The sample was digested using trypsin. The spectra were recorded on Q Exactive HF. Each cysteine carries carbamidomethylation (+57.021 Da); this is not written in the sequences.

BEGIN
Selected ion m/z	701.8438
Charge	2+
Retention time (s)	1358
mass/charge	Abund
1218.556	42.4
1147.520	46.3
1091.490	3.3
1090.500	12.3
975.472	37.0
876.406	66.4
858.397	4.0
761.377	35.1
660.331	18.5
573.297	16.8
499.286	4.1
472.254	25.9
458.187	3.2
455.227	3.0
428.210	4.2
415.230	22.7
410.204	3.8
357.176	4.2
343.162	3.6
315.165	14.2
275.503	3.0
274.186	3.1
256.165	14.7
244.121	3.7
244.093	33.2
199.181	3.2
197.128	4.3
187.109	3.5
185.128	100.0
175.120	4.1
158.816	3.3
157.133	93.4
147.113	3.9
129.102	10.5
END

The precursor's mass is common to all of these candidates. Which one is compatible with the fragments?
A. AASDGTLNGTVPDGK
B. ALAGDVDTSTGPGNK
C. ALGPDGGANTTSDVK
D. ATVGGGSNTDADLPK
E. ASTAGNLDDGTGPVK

Option B. Matched fragment ions of the b and y series: 1 for A, 14 for B, 3 for C, 1 for D and 1 for E.

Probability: 99%
Marked peaks: 185.13: b2, 157.13: a2, 876.41: y9, 1147.52: y12, 1218.56: y13, 975.47: y10, 761.38: y8, 244.09: internal AGD, 472.25: y5, 415.23: y4, 660.33: y7, 573.30: y6, 256.17: b3, 1090.50: y11, 129.10: y1-H2O, 428.21: b5, 357.18: internal LAGD, 858.40: y9-H2O, 147.11: y1, 410.20: b5-H2O, 343.16: internal AGDV, 455.23: y5-NH3